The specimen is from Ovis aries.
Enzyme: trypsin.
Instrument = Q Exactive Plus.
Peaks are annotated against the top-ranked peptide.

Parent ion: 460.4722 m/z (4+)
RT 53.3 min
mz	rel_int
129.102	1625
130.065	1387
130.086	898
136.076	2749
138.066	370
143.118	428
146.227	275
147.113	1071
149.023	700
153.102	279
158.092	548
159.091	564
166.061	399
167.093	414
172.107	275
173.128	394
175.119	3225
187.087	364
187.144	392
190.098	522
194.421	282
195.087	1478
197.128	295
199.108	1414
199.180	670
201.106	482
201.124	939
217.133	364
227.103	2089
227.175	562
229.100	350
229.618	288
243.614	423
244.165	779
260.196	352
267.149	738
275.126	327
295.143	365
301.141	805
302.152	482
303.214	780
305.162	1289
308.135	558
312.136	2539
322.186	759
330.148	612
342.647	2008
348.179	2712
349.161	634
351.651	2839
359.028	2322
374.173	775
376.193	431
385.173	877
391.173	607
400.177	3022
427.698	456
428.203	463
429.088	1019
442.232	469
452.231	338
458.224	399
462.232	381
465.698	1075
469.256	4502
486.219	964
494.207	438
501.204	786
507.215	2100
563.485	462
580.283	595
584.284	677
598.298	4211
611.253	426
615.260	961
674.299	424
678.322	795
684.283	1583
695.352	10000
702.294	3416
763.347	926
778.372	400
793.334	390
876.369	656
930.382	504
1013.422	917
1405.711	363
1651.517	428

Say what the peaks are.
- y1 +R, 175.119
- y2 +F, 322.186
- y3 +F, 469.256
- y4 +E, 598.298
- y5 +P, 695.352
- y5++, 348.179
- b2 +HG, 195.087
- b4 +PG, 349.161
- b5 +H, 486.219
- b5++, 243.614
- b6 +E, 615.260
- b6++, 308.135
- b7 +S, 702.294
- b7++, 351.651
- b8++ +P, 400.177
- b9 +M, 930.382
- b9++, 465.698
- y1-NH3, 158.092
- y2-NH3, 305.162
- y3-NH3, 452.231
- y4-H2O, 580.283
- y5-NH3, 678.322
- b7-H2O, 684.283
- b7-H2O++, 342.647
- b8-H2O++, 391.173
- b10-H2O, 1013.422
- b10-H2O++, 507.215
- a2, 167.093
- a5, 458.224
- a7, 674.299
- PE-CO internal, 199.108
- PM-CO internal, 201.106
- PE internal, 227.103
- PM internal, 229.100
- FF-CO internal, 267.149
- FF internal, 295.143
- PMT-H2O internal, 312.136
- PMT internal, 330.148
- PEF internal, 374.173

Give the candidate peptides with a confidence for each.
HGPGHESPMTIPEFFR (prob. 99%)

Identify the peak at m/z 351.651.
m/z 351.651 is labelled b7++, which refers to the first 7 residues (HGPGHES), charge 2+.

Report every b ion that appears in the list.
b2, b4, b5, b6, b7, b8 and b9.

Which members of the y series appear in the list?
y1, y2, y3, y4 and y5.

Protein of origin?
Acyl-CoA synthetase bubblegum family member 2 (ACSBG2, A0AC11C767), residues 44 to 59.